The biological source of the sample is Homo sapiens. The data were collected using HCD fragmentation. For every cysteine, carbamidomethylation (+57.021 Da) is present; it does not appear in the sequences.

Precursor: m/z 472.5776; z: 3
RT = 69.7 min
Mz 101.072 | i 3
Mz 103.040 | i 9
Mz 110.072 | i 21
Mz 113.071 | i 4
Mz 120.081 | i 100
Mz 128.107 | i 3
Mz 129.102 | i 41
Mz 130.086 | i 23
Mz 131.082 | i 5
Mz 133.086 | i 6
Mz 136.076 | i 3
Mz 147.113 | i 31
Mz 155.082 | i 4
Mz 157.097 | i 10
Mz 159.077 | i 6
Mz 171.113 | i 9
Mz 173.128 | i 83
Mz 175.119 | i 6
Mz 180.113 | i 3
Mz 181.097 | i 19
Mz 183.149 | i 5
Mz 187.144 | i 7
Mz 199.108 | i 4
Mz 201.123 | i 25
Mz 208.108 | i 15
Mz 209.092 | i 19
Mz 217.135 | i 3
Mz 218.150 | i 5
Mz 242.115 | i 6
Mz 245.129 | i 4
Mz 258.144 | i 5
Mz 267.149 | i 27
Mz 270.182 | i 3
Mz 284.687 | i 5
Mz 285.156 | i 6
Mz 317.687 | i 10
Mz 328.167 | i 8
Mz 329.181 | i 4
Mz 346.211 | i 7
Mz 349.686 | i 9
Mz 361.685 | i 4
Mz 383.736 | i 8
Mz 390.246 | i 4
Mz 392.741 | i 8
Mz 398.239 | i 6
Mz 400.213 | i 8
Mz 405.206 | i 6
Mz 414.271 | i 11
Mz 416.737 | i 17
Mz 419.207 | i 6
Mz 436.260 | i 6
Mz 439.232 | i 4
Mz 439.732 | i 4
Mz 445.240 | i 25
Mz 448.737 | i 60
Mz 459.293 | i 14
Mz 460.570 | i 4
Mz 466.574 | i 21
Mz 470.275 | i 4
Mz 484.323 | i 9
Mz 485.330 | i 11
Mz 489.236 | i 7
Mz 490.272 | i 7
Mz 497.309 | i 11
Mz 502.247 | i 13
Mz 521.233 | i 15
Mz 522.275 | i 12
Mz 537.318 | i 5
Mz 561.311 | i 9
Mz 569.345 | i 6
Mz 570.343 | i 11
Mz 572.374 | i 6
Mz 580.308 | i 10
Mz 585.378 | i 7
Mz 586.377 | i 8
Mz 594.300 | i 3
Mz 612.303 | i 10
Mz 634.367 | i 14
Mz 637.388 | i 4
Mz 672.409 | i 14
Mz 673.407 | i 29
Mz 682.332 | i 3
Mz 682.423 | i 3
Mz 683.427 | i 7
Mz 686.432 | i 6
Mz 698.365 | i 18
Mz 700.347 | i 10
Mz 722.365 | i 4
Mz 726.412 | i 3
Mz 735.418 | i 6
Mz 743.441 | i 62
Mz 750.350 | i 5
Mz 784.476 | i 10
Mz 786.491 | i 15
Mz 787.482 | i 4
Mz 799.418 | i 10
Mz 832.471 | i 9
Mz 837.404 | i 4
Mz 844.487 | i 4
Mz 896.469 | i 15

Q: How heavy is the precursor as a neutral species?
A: In daltons, 1414.711, from (m/z − 1.00728) × 3.

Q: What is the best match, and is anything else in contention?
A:
* QPFFPTHM[Oxidation]GPIK: confident, 99%

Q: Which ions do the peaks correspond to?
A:
147.113: y1
414.271: y4
561.311: y5
698.365: y6
349.686: y6++
799.418: y7
400.213: y7++
896.469: y8
448.737: y8++
522.275: y9++
129.102: y1-H2O
130.086: y1-NH3
497.309: y5-CH4SO
634.367: y6-CH4SO
317.687: y6-CH4SO++
735.418: y7-CH4SO
832.471: y8-CH4SO
416.737: y8-CH4SO++
439.732: y8-H2O++
490.272: y9-CH4SO++
208.108: b2-H2O
209.092: b2-NH3
502.247: b4-H2O
700.347: b6-H2O
837.404: b7-H2O
419.207: b7-H2O++
521.233: b9-H2O++
101.072: a1
466.574: precursor-H2O+++
110.072: imm. H
120.081: imm. F

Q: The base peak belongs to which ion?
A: At m/z 120.081 the ion is imm. F, which denotes the immonium ion of phenylalanine.

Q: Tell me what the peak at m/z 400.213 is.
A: At m/z 400.213 the ion is y7++, which denotes the last 7 residues (THMGPIK), charge 2+.